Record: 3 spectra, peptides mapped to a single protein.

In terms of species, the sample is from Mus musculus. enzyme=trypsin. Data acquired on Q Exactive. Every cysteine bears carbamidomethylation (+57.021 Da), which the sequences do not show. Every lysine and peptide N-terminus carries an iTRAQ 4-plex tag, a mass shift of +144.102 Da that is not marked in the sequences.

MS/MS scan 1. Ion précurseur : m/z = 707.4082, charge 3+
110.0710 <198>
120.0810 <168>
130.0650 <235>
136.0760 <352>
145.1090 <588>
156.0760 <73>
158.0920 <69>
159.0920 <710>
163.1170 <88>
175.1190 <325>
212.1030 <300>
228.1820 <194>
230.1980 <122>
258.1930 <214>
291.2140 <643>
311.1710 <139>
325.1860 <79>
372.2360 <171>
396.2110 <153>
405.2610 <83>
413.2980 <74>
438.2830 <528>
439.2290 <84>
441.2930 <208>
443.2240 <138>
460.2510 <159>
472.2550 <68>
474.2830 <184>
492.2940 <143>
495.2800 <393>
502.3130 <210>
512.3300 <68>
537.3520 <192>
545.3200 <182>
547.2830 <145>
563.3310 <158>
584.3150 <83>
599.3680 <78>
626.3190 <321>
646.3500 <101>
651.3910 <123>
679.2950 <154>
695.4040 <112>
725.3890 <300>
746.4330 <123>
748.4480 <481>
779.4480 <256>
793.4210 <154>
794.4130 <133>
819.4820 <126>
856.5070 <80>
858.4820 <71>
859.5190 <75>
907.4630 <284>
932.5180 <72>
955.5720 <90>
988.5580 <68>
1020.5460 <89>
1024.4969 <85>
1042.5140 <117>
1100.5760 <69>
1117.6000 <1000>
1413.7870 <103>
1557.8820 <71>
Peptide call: LFSAPAKPINFVSPSTR
ID confidence: confident, 99%
Matched peaks: y1 175.1190, y4 460.2510, y5 547.2830, y6 646.3500, y7 793.4210, y8 907.4630, y9 1020.5460, y10 1117.6000, y11++ 695.4040, y13 1557.8820, y13++ 779.4480, y15++ 858.4820, b1 258.1930, b2 405.2610, b3 492.2940, b4 563.3310, b7++ 502.3130, y1-NH3 158.0920, y4-NH3 443.2240, y10-NH3 1100.5760, b3-H2O 474.2830, b4-H2O 545.3200, a1 230.1980, PIN internal 325.1860, PAK internal 441.2930, PINF internal 472.2550, APAK internal 512.3300, F immonium 120.0810, cleaved tag 145.1090

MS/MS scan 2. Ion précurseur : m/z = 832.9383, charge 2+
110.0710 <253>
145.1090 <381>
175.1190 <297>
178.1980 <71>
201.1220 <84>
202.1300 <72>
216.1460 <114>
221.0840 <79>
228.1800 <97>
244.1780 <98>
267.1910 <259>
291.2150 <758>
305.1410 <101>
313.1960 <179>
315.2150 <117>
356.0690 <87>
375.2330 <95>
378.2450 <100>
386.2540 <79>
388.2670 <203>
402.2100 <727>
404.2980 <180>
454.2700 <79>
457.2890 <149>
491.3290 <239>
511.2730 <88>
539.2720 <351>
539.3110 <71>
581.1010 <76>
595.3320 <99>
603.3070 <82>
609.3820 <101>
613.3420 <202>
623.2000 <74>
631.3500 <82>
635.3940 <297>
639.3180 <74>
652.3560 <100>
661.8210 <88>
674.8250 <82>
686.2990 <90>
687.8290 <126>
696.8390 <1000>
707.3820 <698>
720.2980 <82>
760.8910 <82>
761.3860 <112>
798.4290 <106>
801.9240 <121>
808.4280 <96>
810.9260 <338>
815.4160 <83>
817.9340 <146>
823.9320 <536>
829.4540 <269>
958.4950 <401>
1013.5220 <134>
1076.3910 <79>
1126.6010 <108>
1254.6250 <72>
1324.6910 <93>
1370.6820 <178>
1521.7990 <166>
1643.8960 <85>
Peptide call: AADHISQCFSLK
ID confidence: confident, 99%
Matched peaks: y1 291.2150, y2 404.2980, y3 491.3290, y5 798.4290, y7 1013.5220, y8 1126.6010, b1 216.1460, b3 402.2100, b4 539.2720, b5 652.3560, b11++ 687.8290, a4 511.2730, p-H2O++ 823.9320, H immonium 110.0710, cleaved tag 145.1090

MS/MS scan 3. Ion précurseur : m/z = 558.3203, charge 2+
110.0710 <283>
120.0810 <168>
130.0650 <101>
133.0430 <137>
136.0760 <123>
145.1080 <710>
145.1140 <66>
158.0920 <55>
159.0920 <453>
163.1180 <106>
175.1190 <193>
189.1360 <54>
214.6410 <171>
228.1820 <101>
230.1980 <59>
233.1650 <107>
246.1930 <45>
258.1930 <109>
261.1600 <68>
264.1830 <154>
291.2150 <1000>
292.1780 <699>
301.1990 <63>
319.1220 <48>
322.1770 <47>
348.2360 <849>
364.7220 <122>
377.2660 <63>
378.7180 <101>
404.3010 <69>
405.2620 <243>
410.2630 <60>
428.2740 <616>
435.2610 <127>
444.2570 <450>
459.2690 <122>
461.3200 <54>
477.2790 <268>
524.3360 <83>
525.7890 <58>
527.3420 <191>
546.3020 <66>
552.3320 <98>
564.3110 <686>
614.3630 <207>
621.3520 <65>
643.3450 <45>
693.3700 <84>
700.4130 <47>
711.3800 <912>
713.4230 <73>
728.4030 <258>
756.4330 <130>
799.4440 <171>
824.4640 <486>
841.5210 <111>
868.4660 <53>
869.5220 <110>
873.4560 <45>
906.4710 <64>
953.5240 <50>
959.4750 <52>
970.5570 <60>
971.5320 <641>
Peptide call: FIFSEGK
ID confidence: confident, 99%
Matched peaks: y1 291.2150, y2 348.2360, y3 477.2790, y4 564.3110, y5 711.3800, y6 824.4640, b1 292.1780, b2 405.2620, b3 552.3320, y3-H2O 459.2690, y4-H2O 546.3020, y5-H2O 693.3700, b4-H2O 621.3520, a1 264.1830, a2 377.2660, a3 524.3360, IF-CO internal 233.1650, IF internal 261.1600, F immonium 120.0810, cleaved tag 145.1080

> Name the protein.
Protein SPMIP7 (Spmip7, Q5NC83).

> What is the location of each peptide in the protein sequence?
FIFSEGK (18-24), AADHISQCFSLK (271-282), LFSAPAKPINFVSPSTR (305-321).

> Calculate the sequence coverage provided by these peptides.
36 of the 441 residues, or 8%.